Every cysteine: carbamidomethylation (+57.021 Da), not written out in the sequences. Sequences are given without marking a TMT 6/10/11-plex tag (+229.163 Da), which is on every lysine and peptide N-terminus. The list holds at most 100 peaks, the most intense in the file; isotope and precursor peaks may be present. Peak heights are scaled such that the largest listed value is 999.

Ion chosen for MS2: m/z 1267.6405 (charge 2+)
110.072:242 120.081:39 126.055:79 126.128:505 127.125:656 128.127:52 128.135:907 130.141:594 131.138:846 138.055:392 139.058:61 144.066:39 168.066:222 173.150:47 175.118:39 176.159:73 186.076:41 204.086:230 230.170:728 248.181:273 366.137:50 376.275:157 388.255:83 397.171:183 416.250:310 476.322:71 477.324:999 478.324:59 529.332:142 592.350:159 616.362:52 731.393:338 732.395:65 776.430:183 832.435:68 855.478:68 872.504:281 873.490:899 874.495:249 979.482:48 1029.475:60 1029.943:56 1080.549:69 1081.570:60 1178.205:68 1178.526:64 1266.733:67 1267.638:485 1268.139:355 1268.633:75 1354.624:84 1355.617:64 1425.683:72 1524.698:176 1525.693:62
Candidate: WLSDTFTCNVAHPPSN(+0.98)TK, probability 99%
Theoretical neutral mass: 2533.2677 Da; Observed mass: 2533.266 Da; Stretches of unproven order: F6-T7, C8-N9, A11-H12, P14-S15
Fragment ions: 110.072 -> imm. H, 120.081 -> imm. F, 126.128 -> reporter, 127.125 -> reporter, 128.127 -> reporter, 128.135 -> reporter, 130.141 -> reporter, 131.138 -> reporter, 230.170 -> cleaved tag, 376.275 -> y1, 388.255 -> a1, 397.171 -> internal-PPSN(+0.98), 416.250 -> b1, 477.324 -> y2, 478.324 -> y2 13C, 529.332 -> b2, 592.350 -> y3, 616.362 -> b3, 731.393 -> b4, 732.395 -> b4 13C, 776.430 -> y5, 832.435 -> b5, 855.478 -> y6-H2O, 873.490 -> y6, 874.495 -> y6 13C, 1029.475 -> b16 2+, 1080.549 -> b7, 1081.570 -> y8, 1267.638 -> parent 2+, 1268.139 -> parent 2+ 13C, 1268.633 -> parent 2+ 13C2, 1354.624 -> b9, 1355.617 -> b9 13C

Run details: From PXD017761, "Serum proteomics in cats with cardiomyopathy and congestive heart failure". Organism(s): Felis catus. Sample details: material: serum. Peptides were produced with trypsin as the protease. Analysis was carried out on Q Exactive.